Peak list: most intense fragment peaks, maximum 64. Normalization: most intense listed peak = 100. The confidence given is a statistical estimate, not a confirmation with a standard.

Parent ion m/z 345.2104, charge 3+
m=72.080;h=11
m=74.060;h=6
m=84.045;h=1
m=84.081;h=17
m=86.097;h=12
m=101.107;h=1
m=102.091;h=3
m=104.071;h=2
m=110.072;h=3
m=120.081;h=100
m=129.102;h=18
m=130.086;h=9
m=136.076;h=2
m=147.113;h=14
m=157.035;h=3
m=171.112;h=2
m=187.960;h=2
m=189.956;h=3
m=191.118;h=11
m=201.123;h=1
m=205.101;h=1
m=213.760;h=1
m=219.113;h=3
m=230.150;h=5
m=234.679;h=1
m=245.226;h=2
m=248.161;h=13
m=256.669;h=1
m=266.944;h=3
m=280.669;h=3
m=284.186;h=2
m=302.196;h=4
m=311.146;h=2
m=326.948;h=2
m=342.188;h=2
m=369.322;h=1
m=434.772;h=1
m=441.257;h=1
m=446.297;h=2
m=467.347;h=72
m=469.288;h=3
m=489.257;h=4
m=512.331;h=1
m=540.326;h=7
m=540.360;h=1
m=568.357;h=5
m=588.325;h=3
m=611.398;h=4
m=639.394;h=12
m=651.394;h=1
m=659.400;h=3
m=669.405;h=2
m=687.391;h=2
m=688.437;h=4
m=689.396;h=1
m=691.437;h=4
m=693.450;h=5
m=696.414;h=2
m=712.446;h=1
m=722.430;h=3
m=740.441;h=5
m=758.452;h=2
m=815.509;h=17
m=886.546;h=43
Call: FANRVVVTK
P(correct): 99%
Modifications: none; Chemical formula: C47H80N14O12; Monoisotopic mass: 1032.6080 Da; Intensity explained: 60%; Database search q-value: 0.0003; Residues the ladder does not order: N3-R4
Peak annotations:
72.080: imm. V
74.060: y1²⁺
84.081: imm. K-NH3
101.107: imm. K
120.081: imm. F
129.102: y1-H2O
130.086: y1-NH3
147.113: y1
191.118: a2
201.123: int(VT)
219.113: b2
230.150: y2-H2O
248.161: y2
342.188: int(ANR)
434.772: y8-H2O²⁺
441.257: int(ANRV)
446.297: y4
469.288: int(NRVV)
489.257: b4
588.325: b5
659.400: a6
687.391: b6
815.509: y7
886.546: y8

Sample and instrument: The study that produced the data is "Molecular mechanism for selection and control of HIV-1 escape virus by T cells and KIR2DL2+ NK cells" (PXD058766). Species listed for the study: Homo sapiens and Human immunodeficiency virus 1. The workflow contained no protease digestion step. Instrument: Q Exactive HF.